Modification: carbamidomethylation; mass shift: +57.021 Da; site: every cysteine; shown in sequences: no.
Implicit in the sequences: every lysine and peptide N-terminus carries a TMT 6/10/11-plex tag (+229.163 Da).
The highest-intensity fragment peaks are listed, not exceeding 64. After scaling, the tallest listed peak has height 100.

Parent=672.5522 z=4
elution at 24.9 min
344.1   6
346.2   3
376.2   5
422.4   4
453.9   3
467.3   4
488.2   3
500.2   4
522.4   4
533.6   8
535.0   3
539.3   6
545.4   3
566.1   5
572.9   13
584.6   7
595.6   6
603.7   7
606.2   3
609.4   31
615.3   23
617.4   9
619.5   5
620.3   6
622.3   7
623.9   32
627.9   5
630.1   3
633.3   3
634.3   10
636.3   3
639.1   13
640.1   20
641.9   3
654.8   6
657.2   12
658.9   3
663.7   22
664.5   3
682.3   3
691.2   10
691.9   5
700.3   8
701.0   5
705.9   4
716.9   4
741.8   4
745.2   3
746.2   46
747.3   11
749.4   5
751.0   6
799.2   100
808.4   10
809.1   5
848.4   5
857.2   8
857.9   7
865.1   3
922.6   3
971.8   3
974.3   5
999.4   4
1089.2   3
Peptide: EEEEPMDTSS[Phospho]VTHTEHYK (leaning); alternatively EEEEPMDTS[Phospho]SVTHTEHYK (doubtful); alternatively EEEEPMDTSSVT[Phospho]HTEHYK (doubtful)
Protein match: Heterogeneous nuclear ribonucleoprotein R (HNRNPR, O43390) | Position in protein: 14-31 | Species: Homo sapiens | Measured neutral mass: 2686.180 Da
Fragment ions, taking the likeliest candidate:
344.1   6 "unknown"
346.2   3 "unknown"
376.2   5 "y_1"
422.4   4 "unknown"
453.9   3 "unknown"
467.3   4 "unknown"
488.2   3 "b_2"
500.2   4 "unknown"
522.4   4 "unknown"
533.6   8 "unknown"
535.0   3 "unknown"
539.3   6 "y_2"
545.4   3 "unknown"
566.1   5 "unknown"
572.9   13 "y_7++"
584.6   7 "unknown"
595.6   6 "unknown"
603.7   7 "unknown"
606.2   3 "unknown"
609.4   31 "unknown"
615.3   23 "unknown"
617.4   9 "b_3"
619.5   5 "unknown"
620.3   6 "unknown"
622.3   7 "unknown"
623.9   32 "unknown"
627.9   5 "unknown"
630.1   3 "unknown"
633.3   3 "unknown"
634.3   10 "unknown"
636.3   3 "unknown"
639.1   13 "b_9++"
640.1   20 "unknown"
641.9   3 "unknown"
654.8   6 "unknown"
657.2   12 "y_9-H3PO4++"
658.9   3 "unknown"
663.7   22 "unknown"
664.5   3 "unknown"
682.3   3 "unknown"
691.2   10 "y_15+++"
691.9   5 "unknown"
700.3   8 "y_10-H3PO4++"
701.0   5 "unknown"
705.9   4 "y_9++"
716.9   4 "unknown"
741.8   4 "unknown"
745.2   3 "unknown"
746.2   46 "b_4"
747.3   11 "b_4 iso1"
749.4   5 "y_10++"
751.0   6 "y_11-H3PO4++"
799.2   100 "unknown"
808.4   10 "y_12-H3PO4++"
809.1   5 "unknown"
848.4   5 "unknown"
857.2   8 "unknown"
857.9   7 "unknown"
865.1   3 "unknown"
922.6   3 "unknown"
971.8   3 "unknown"
974.3   5 "unknown"
999.4   4 "unknown"
1089.2   3 "unknown"

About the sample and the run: The sample analysed here came from Homo sapiens. Sample details: strain: HEK293T; material: cells; extract: phosphopeptide enrichment (Fe-NTA); fraction: 4. Protein cleavage by trypsin. Mass spectrometer: Orbitrap Fusion Lumos. Fragmentation method: CID. Fragments were measured at unit resolution, so match them within 0.5 m/z.